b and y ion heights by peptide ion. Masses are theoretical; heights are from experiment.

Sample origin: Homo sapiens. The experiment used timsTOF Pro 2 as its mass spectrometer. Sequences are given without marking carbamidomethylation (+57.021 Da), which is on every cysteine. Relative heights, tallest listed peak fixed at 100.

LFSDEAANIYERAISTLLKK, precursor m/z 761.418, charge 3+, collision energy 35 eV
- (261.1598, 20) [b2+]
- (348.1918, 15) [b3+]
- (388.2918, 12) [y3+]
- (463.2187, 10) [b4+]
- (592.2613, 11) [b5+]
- (602.4236, 6) [y5+]
- (661.3956, 12) [y11++]
- (663.2985, 12) [b6+]
- (689.4556, 11) [y6+]
- (705.3384, 14) [b12++]
- (717.9376, 14) [y12++]
- (734.3356, 13) [b7+]
- (740.8570, 17) [b13++]
- (774.9590, 26) [y13++]
- (802.5397, 9) [y7+]
- (810.4776, 14) [y14++]
- (845.9962, 26) [y15++]
- (873.5768, 11) [y8+]
- (910.5175, 22) [y16++]
- (961.4625, 19) [b9+]
- (968.0309, 12) [y17++]
- (1011.5469, 100) [y18++]
- (1029.6779, 6) [y9+]
- (1085.0812, 23) [y19++]
- (1253.5685, 8) [b11+]
- (1690.9850, 3) [y15+]

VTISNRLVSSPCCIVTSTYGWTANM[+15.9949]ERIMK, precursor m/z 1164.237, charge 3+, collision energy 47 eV
- (671.3835, 69) [b6+]
- (794.4027, 100) [b14++]
- (883.5359, 50) [b8+]
- (1057.6000, 32) [b10+]
- (1109.5442, 75) [y9+]
- (1352.6449, 43) [y11+]

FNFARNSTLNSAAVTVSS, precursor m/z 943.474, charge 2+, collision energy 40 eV
- (393.1980, 100) [y4+]
- (492.2664, 67) [y5+]
- (563.3035, 30) [y6+]
- (634.3406, 23) [y7+]
- (750.3682, 44) [b6+]
- (835.4156, 42) [y9+]
- (837.4002, 49) [b7+]
- (948.4996, 59) [y10+]
- (1051.5320, 40) [b9+]
- (1165.5748, 43) [b10+]
- (1323.6440, 54) [b12+]
- (1406.7234, 48) [y14+]
- (1493.7495, 60) [b14+]

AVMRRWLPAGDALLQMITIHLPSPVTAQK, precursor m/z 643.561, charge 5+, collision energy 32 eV
- (414.2347, 28) [y8++]
- (447.2562, 18) [y4+]
- (457.2631, 32) [b7++]
- (539.3062, 28) [y10++]
- (541.3080, 5) [b9++]
- (546.3246, 22) [y5+]
- (569.8187, 40) [b10++]
- (595.8482, 23) [y11++]
- (627.3322, 76) [b11++]
- (643.3774, 15) [y6+]
- (646.3721, 31) [y12++]
- (662.8508, 28) [b12++]
- (702.9141, 31) [y13++]
- (719.3928, 100) [b13++]
- (730.4094, 21) [y7+]
- (768.4343, 24) [y14++]
- (775.9349, 56) [b14++]
- (827.4622, 60) [y8+]
- (832.4636, 44) [y15++]
- (839.9641, 44) [b15++]
- (889.0057, 28) [y16++]
- (940.5462, 15) [y9+]
- (1077.6051, 16) [y10+]
- (1190.6892, 21) [y11+]
- (1291.7368, 5) [y12+]

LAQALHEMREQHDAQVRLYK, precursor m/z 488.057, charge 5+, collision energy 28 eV
- (310.1761, 61) [y2+]
- (423.2602, 48) [y3+]
- (439.2664, 92) [y7++]
- (497.3082, 24) [b5+]
- (565.3093, 65) [y9++]
- (579.3613, 29) [y4+]
- (678.4297, 36) [y5+]
- (806.4883, 11) [y6+]
- (837.4307, 58) [y13++]
- (877.5254, 87) [y7+]
- (894.4502, 56) [b8+]
- (901.9520, 87) [y14++]
- (929.4548, 100) [b16++]
- (970.4814, 47) [y15++]
- (992.5524, 29) [y8+]
- (1129.6113, 31) [y9+]

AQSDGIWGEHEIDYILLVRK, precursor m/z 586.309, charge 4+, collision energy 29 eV
- (258.1868, 16) [y4++]
- (287.1350, 14) [b3+]
- (314.7289, 40) [y5++]
- (402.2823, 56) [y3+]
- (452.8026, 76) [y7++]
- (515.3664, 100) [y4+]
- (572.2675, 43) [b6+]
- (628.4504, 96) [y5+]
- (699.9088, 57) [y11++]
- (719.8153, 20) [b13++]
- (741.5345, 25) [y6+]
- (764.4301, 36) [y12++]
- (792.9409, 50) [y13++]
- (801.3470, 3) [b14++]
- (885.9805, 96) [y14++]
- (904.5978, 12) [y7+]
- (942.5225, 15) [y15++]
- (971.0333, 36) [y16++]
- (1019.6248, 19) [y8+]
- (1438.6233, 16) [b13+]

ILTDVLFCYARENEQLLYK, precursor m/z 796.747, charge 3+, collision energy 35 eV
- (227.1754, 100) [b2+]
- (328.2231, 27) [b3+]
- (423.2602, 41) [y3+]
- (443.2500, 31) [b4+]
- (542.3184, 63) [b5+]
- (596.8196, 32) [y9++]
- (632.3383, 38) [y10++]
- (655.4025, 28) [b6+]
- (713.8699, 42) [y11++]
- (793.8852, 36) [y12++]
- (798.3979, 65) [b13++]
- (867.4194, 43) [y13++]
- (923.9614, 91) [y14++]
- (926.9485, 36) [b15++]
- (962.5016, 30) [b8+]
- (973.4957, 31) [y15++]
- (983.4906, 25) [b16++]
- (1031.0092, 53) [y16++]
- (1036.5310, 13) [y8+]
- (1081.5330, 74) [y17++]
- (1138.0750, 20) [y18++]